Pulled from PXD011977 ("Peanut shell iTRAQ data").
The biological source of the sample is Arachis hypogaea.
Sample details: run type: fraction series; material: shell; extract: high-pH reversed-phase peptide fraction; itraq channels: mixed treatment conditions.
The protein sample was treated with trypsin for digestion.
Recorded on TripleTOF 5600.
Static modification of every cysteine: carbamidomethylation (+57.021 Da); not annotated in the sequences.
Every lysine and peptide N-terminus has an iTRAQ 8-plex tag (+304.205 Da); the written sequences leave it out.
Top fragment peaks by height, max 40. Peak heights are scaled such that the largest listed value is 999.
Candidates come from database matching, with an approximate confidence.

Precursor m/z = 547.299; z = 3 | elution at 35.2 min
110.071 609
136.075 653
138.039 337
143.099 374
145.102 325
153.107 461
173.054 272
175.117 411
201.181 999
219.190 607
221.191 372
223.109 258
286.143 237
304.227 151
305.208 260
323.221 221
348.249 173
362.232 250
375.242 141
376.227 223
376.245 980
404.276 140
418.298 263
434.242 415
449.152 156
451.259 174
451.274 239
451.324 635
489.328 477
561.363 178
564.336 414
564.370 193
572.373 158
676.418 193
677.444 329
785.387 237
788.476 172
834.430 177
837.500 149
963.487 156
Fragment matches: 376.245 -> b1, 136.075 -> imm. Y, 489.328 -> b2, 434.242 -> y3-NH3, 564.336 -> y4, 175.117 -> y1, 677.444 -> y5, 305.208 -> cleaved tag, 834.430 -> b5, 451.259 -> y3, 348.249 -> a1, 788.476 -> y6-H2O, 572.373 -> b3-H2O, 963.487 -> b6
Peptide candidates:
- ALTEDELIYLR | 0.99
PTMs: only the fixed ones; Molecular formula: C67[13C]7H122N17[15N]O23; Backbone bonds with an ion: 7 of 10